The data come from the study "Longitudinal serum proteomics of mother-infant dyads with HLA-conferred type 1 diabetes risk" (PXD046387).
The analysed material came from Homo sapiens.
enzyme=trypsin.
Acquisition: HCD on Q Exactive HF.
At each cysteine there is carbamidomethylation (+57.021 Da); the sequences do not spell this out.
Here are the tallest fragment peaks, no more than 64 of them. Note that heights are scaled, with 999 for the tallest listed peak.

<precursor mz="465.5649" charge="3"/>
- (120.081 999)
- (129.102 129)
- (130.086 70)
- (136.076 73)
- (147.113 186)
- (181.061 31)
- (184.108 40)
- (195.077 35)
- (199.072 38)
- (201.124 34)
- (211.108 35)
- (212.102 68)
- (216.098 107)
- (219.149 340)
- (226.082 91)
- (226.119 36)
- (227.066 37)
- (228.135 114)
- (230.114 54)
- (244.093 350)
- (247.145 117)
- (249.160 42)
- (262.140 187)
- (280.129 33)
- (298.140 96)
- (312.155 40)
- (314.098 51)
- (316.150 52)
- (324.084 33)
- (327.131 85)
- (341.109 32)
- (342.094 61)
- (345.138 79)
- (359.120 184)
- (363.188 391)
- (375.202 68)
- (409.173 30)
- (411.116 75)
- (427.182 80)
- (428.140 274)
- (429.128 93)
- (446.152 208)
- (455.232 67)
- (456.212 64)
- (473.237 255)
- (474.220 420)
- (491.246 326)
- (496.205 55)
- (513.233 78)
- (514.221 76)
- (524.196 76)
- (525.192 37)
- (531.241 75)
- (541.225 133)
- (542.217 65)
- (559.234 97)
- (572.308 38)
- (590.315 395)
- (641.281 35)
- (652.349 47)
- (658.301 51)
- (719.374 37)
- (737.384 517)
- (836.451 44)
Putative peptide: NEDSLVFVQTDK
Assignment confidence: 0.99
PTMs: none; Monoisotopic mass: 1393.6725 Da; Explained intensity: 85%; Backbone bonds with an ion: 10 of 11; Protein: Alpha-2-macroglobulin (A2M, P01023); Residues: 124-135; Protein's organism: Homo sapiens; Order not shown by the fragments: N1-E2
Interpreted peaks:
- (120.081 999) = immonium F
- (129.102 129) = y(1)-H2O
- (130.086 70) = y(1)-NH3
- (136.076 73) = ?
- (147.113 186) = y(1)
- (181.061 31) = ?
- (184.108 40) = ?
- (195.077 35) = ?
- (199.072 38) = ?
- (201.124 34) = SL internal
- (211.108 35) = ?
- (212.102 68) = QT-H2O internal
- (216.098 107) = a(2)
- (219.149 340) = VF-CO internal
- (226.082 91) = b(2)-H2O
- (226.119 36) = ?
- (227.066 37) = b(2)-NH3
- (228.135 114) = VQ internal
- (230.114 54) = QT internal
- (244.093 350) = b(2)
- (247.145 117) = VF internal
- (249.160 42) = ?
- (262.140 187) = y(2)
- (280.129 33) = ?
- (298.140 96) = DSL-H2O internal
- (312.155 40) = ?
- (314.098 51) = ?
- (316.150 52) = DSL internal
- (324.084 33) = ?
- (327.131 85) = QTD-H2O internal
- (341.109 32) = b(3)-H2O
- (342.094 61) = b(3)-NH3
- (345.138 79) = QTD internal
- (359.120 184) = b(3)
- (363.188 391) = y(3)
- (375.202 68) = FVQ internal
- (409.173 30) = ?
- (411.116 75) = ?
- (427.182 80) = ?
- (428.140 274) = b(4)-H2O
- (429.128 93) = b(4)-NH3
- (446.152 208) = b(4)
- (455.232 67) = ?
- (456.212 64) = ?
- (473.237 255) = y(4)-H2O
- (474.220 420) = y(4)-NH3
- (491.246 326) = y(4)
- (496.205 55) = ?
- (513.233 78) = ?
- (514.221 76) = ?
- (524.196 76) = ?
- (525.192 37) = ?
- (531.241 75) = a(5)
- (541.225 133) = b(5)-H2O
- (542.217 65) = ?
- (559.234 97) = b(5)
- (572.308 38) = y(5)-H2O
- (590.315 395) = y(5)
- (641.281 35) = b(6)-NH3
- (652.349 47) = ?
- (658.301 51) = b(6)
- (719.374 37) = y(6)-H2O
- (737.384 517) = y(6)
- (836.451 44) = y(7)